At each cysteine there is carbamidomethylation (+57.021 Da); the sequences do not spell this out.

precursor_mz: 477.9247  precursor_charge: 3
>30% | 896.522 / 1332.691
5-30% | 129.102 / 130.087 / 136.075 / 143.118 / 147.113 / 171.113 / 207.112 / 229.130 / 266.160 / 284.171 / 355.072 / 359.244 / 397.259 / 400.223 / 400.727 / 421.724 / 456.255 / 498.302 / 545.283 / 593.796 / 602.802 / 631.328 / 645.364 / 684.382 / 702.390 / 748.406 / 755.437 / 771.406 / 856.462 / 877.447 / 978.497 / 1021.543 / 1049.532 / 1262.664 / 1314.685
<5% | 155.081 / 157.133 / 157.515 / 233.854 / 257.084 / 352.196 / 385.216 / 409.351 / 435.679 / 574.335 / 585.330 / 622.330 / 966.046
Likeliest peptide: VALRN(+0.98)ESYTLHK
Reliability: probable
Chemical formula: C63H102N18O20
Calculated monoisotopic mass: 1430.7518 Da
Error: +0.3 ppm
Backbone bonds with an ion: 9 of 11
Fragment annotation: 129.102 [y1-H2O]; 130.087 [y1-NH3]; 136.075 [imm Y]; 143.118 [a2]; 147.113 [y1]; 171.113 [b2]; 266.160 [y2-H2O]; 284.171 [y2]; 352.196 [internal TLH]; 397.259 [y3]; 456.255 [internal ALRN(+0.98)]; 498.302 [y4]; 622.330 [y10-H2O²⁺]; 631.328 [y10²⁺]; 748.406 [y6]; 771.406 [b7]; 877.447 [y7]; 1314.685 [y11-H2O]; 1332.691 [y11]

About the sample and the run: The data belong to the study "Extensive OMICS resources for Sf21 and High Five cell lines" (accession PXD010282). Species in the dataset: Spodoptera frugiperda and Trichoplusia ni. Recorded for this sample: strain: High Five; material: cells; extract: tryptic peptides, high pH reversed-phase prefractionated; method: MaxQuant Andromeda peak list, HCD FTMS. enzyme=trypsin. Multiply charged fragments may be listed at their singly charged m/z, since the data were charge-deconvoluted.